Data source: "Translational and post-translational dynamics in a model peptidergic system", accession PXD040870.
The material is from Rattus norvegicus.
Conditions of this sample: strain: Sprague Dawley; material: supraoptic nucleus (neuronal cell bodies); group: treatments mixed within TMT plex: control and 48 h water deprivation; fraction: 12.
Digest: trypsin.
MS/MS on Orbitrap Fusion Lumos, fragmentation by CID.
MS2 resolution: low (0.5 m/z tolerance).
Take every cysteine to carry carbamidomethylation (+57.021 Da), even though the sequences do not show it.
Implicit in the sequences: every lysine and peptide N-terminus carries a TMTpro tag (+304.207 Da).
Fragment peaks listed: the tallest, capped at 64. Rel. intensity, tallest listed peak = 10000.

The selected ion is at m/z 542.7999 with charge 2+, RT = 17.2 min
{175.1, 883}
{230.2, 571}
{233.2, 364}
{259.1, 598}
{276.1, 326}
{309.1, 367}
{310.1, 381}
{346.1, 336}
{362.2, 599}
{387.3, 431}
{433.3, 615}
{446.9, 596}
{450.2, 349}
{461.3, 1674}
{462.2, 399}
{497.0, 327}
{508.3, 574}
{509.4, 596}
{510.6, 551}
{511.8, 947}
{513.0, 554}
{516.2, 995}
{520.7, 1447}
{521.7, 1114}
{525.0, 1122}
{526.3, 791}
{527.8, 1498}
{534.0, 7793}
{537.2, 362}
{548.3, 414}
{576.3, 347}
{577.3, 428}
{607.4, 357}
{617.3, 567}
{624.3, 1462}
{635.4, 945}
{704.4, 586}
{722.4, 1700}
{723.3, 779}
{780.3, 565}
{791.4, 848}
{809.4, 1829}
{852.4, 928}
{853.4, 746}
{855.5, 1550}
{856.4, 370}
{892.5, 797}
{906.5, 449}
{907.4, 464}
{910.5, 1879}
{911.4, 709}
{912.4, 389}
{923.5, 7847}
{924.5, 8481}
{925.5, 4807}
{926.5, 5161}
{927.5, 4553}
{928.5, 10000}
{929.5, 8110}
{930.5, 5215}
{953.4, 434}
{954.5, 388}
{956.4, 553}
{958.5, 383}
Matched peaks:
m/z 175.1: y1
m/z 259.1: y2-NH3
m/z 276.1: y2
m/z 346.1: y3-NH3
m/z 362.2: b1
m/z 450.2: y4
m/z 461.3: b2
m/z 462.2: b2 iso1
m/z 534.0: parent-H2O++
m/z 537.2: y5
m/z 548.3: b3
m/z 617.3: b4-H2O
m/z 624.3: y6
m/z 635.4: b4
m/z 704.4: b5-H2O
m/z 722.4: b5
m/z 791.4: b6-H2O
m/z 809.4: b6
m/z 892.5: b7-H2O
m/z 910.5: b7
m/z 911.4: b7 iso1
Match: GVSSSSTR (very strong)
Molecular formula: C37[13C]7H78N12[15N]2O17 | Bond coverage: 7 of 7 | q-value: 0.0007 | Protein's organism: Rattus norvegicus | Measured neutral mass: 1083.585 Da | Stretches of unproven order: none